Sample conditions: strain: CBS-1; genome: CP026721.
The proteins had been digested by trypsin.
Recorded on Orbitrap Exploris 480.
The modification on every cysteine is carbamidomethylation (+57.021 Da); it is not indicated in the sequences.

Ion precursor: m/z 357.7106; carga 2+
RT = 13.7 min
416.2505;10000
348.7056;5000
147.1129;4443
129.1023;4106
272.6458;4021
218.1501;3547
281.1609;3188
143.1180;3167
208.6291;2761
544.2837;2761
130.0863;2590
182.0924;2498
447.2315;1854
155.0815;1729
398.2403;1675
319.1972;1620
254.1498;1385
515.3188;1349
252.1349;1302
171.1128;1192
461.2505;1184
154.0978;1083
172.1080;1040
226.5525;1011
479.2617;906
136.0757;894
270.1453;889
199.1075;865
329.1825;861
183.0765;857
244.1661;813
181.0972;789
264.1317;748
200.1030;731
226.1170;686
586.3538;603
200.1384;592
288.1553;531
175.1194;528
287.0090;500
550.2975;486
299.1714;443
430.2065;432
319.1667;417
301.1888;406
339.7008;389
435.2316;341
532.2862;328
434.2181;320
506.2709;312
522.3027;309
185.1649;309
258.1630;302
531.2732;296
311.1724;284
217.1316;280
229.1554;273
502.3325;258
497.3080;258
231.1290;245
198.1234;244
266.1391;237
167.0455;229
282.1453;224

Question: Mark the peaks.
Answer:
147.1129  y1 +K
218.1501  y2 +A
319.1972  y3 +T
416.2505  y4 +P
208.6291  y4^2
515.3188  y5 +V
258.1630  y5^2
586.3538  y6 +A
200.1030  b2 +QA
299.1714  b3 +V
129.1023  y1-18
130.0863  y1-17
200.1384  y2-18
301.1888  y3-18
398.2403  y4-18
497.3080  y5-18
182.0924  b2-18
183.0765  b2-17
281.1609  b3-18
282.1453  b3-17
479.2617  b5-18
550.2975  b6-18
172.1080  a2
348.7056  precursor-18^2
143.1180  internal AV-28
171.1128  internal AV
181.0972  internal PT-18
199.1075  internal PT
252.1349  internal PTA-18
270.1453  internal PTA

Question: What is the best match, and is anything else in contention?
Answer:
#1 QAVPTAK (almost certain)

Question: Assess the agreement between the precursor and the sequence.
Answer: Calculated m/z 357.7109 implies an error of -0.8 ppm.

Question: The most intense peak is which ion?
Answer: m/z: 416.2505 | Ion: y4 | Description: the last 4 residues (PTAK), charge 1+

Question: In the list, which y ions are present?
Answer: y1, y2, y3, y4, y5 and y6.

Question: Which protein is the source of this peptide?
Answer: L-lysine 2,3-aminomutase (ablA, A0ABX5QU99), residues 81 to 87.